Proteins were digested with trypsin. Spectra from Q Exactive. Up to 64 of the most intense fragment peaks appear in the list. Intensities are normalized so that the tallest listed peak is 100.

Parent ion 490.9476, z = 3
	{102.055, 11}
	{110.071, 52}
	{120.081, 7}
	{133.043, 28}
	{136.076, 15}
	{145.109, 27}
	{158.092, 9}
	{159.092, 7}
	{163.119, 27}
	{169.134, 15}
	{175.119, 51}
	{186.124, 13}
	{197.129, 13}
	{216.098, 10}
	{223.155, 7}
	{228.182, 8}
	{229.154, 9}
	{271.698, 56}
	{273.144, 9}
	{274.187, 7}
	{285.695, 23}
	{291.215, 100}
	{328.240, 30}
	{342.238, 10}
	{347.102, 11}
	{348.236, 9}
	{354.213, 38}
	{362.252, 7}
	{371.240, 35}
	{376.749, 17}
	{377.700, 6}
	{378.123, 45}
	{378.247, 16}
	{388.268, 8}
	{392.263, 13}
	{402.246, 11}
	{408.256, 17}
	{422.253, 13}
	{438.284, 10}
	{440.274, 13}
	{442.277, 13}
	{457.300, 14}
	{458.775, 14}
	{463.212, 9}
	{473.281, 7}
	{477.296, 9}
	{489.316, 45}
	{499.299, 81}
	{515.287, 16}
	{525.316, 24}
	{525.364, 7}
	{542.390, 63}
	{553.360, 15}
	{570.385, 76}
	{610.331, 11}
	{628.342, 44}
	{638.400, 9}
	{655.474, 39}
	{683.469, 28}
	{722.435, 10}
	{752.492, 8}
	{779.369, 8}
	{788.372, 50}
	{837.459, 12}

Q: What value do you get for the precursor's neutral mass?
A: 1469.821 Da = 3 × (m/z − 1.00728).

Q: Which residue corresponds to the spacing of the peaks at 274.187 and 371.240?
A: The interval measures 97.053 and matches proline (P), residue mass 97.053.

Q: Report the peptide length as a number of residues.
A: Length: 12 residues.

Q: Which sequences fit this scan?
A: (+144.10)-RVGLIC(+57.02)EGAPVR - 99%

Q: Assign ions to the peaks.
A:
102.055	immonium E
133.043	immonium C(cam)
145.109	cleaved tag
158.092	y1-NH3+
175.119	y1+
186.124	y3++
229.154	b3++
274.187	y2+
285.695	b4++
342.238	b5++
347.102	int. C(+57.02)EG
354.213	y3-NH3+
371.240	y3+
422.253	b6++
440.274	b3-NH3+
442.277	y4+
457.300	b3+
499.299	y5+
515.287	b8++
542.390	a4+
553.360	b4-NH3+
570.385	b4+
610.331	y6-H2O+
628.342	y6+
655.474	a5+
683.469	b5+
788.372	y7+

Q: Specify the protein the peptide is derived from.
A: Aminomethyltransferase, mitochondrial (Amt, Q8CFA2), residues 320 to 331.